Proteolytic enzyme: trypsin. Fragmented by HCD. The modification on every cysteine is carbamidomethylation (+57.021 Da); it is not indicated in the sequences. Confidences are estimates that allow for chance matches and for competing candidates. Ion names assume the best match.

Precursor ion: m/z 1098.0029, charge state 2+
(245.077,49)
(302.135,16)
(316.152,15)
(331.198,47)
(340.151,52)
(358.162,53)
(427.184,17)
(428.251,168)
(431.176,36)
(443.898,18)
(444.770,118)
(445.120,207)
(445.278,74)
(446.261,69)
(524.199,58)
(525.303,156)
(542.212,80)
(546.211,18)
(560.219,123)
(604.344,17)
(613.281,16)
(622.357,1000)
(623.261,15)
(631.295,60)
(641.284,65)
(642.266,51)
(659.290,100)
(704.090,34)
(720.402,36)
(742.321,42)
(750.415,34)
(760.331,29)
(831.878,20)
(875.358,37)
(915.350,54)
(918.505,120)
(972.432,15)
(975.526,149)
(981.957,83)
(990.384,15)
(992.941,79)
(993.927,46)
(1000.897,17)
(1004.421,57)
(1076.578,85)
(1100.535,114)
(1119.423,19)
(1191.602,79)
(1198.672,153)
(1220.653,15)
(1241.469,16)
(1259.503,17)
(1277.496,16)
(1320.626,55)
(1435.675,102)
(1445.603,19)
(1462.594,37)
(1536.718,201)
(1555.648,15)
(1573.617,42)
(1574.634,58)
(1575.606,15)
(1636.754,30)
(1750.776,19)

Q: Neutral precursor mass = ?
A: The m/z less the proton mass (1.00728), all multiplied by 2, is 2193.991 Da.

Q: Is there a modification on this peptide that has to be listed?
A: No.

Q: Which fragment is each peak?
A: 622.357: y(6), 1536.718: y(15), 428.251: y(4), 525.303: y(5), 975.526: y(10), 560.219: b(5), 918.505: y(9), 1435.675: y(14), 659.290: b(6), 1076.578: y(11), 542.212: b(5)-H2O, 1191.602: y(12), 641.284: b(6)-H2O, 631.295: a(6), 358.162: b(3), 340.151: b(3)-H2O, 245.077: b(2), 331.198: y(3), 742.321: b(7)-H2O, 875.358: b(8), 431.176: int. DLSD, 750.415: y(7), 760.331: b(7), 1445.603: b(14), 1119.423: b(10), 1259.503: b(12)-H2O, 604.344: y(6)-H2O, 427.184: b(4)-H2O, 302.135: int. SDV, 1277.496: b(12), 316.152: int. DLS, 1555.648: b(15)-H2O

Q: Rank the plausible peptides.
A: EDLSDVTDEDTGPAQPPPPSK - 99%

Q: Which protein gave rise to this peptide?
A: Rab-like protein 6 (Rabl6, A6JT87), residues 596 to 616.